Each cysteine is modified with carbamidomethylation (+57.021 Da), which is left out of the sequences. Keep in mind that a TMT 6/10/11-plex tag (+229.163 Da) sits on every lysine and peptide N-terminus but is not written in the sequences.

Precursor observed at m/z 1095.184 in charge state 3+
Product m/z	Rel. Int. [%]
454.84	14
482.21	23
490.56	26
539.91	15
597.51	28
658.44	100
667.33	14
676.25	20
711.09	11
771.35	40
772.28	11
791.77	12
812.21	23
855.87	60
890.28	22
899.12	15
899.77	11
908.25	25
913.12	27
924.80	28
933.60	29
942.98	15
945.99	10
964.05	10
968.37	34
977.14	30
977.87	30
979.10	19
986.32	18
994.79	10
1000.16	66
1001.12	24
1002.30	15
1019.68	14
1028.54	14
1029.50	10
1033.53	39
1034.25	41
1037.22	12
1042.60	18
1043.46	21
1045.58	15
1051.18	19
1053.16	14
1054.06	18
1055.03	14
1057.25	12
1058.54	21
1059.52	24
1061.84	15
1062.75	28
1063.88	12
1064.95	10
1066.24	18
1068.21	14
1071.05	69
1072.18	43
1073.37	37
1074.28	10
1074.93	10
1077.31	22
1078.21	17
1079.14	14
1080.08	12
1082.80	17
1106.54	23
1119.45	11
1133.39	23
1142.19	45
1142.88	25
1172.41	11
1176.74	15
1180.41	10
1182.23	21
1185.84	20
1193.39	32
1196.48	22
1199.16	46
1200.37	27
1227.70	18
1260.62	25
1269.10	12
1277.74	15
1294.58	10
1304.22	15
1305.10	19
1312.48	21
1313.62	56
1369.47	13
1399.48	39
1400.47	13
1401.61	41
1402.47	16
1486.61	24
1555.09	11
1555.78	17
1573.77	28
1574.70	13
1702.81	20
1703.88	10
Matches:
1. EALDIHAVDGTTEESSSLQASTTNDSGYR, 99%
Calculated monoisotopic mass: 3282.5327 Da; Matched intensity: 39%; Cleavages seen: 18 of 28; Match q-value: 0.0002; From protein: MAX gene-associated protein (MGA, Q8IWI9); Taxon: Homo sapiens; Measured neutral mass: 3282.530 Da; Stretches of unproven order: E1-D4, A7-V8, G10-T11, T12-E14, N24-D25, S26-Y28
Annotation:
  454.84 b6++
  482.21 y4
  539.91 b8++
  676.25 b11++
  711.09 y6
  771.35 b5
  772.28 b5 isotope
  812.21 y7
  855.87 b14++
  890.28 b6-H2O or b15-H2O++
  908.25 b6
  913.12 y8
  942.98 b16++
  986.32 b17++
  1000.16 y9
  1001.12 y9 isotope
  1071.05 y10
  1072.18 y10 isotope
  1142.19 b20++
  1185.84 b21++
  1193.39 b9
  1199.16 y11
  1312.48 y12
  1313.62 y25++
  1399.48 y13
  1400.47 y13 isotope
  1401.61 b25++
  1486.61 y14
  1555.09 b28++

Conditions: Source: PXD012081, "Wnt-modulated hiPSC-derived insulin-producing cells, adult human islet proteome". In terms of species, the sample is from Homo sapiens. The sample: run type: fraction series; material: hiPSC-derived pancreatic endocrine cells and adult pancreatic islets (mixed in TMT pool); extract: basic pH reversed-phase peptide fraction. Protease for the digest: trypsin. Mass spectrometer: Orbitrap Fusion. Fragmentation method: CID. Fragments were measured at unit resolution, so match them within 0.5 m/z.